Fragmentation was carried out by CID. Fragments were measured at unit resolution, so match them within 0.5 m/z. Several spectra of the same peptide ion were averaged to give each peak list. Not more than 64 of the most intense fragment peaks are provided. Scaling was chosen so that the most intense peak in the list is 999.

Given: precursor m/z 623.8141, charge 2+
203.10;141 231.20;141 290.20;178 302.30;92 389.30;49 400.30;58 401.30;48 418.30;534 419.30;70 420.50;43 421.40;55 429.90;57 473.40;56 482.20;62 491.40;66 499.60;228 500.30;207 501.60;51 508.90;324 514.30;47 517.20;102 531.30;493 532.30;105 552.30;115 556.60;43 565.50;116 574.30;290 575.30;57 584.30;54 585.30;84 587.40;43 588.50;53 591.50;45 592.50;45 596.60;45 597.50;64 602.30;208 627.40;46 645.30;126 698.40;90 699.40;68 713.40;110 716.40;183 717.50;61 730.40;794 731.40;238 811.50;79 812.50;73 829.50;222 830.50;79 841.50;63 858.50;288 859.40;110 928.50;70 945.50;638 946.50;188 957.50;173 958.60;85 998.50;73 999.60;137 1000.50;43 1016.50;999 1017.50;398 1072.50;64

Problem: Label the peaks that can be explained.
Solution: 290.20 -> y2 +DR; 418.30 -> y3 +Q; 531.30 -> y4 +L; 602.30 -> y5 +A; 730.40 -> y6 +Q; 858.50 -> y7 +Q; 429.90 -> y7²⁺; 945.50 -> y8 +S; 473.40 -> y8²⁺; 1016.50 -> y9 +A; 508.90 -> y9²⁺; 574.30 -> y10²⁺ +M; 231.20 -> b2 +VM; 302.30 -> b3 +A; 389.30 -> b4 +S; 517.20 -> b5 +Q; 645.30 -> b6 +Q; 716.40 -> b7 +A; 829.50 -> b8 +L; 957.50 -> b9 +Q; 1072.50 -> b10 +D; 400.30 -> y3-H2O; 514.30 -> y4-NH3; 584.30 -> y5-H2O; 585.30 -> y5-NH3; 713.40 -> y6-NH3; 841.50 -> y7-NH3; 928.50 -> y8-NH3; 998.50 -> y9-H2O; 999.60 -> y9-NH3; 565.50 -> y10-H2O²⁺; 627.40 -> b6-H2O; 698.40 -> b7-H2O; 811.50 -> b8-H2O; 203.10 -> a2; 419.30 -> y3+i; 532.30 -> y4+i; 717.50 -> b7+i; 731.40 -> y6+i; 830.50 -> b8+i; 859.40 -> y7+i; 946.50 -> y8+i; 958.60 -> b9+i; 1000.50 -> y9-NH3+i; 1017.50 -> y9+i

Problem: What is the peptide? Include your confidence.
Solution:
#1 VMASQQALQDR (confidence 99%)

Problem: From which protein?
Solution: Protease 2 (ptrB, P24555), residues 50 to 60.

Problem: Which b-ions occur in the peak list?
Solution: b2, b3, b4, b5, b6, b7, b8, b9 and b10.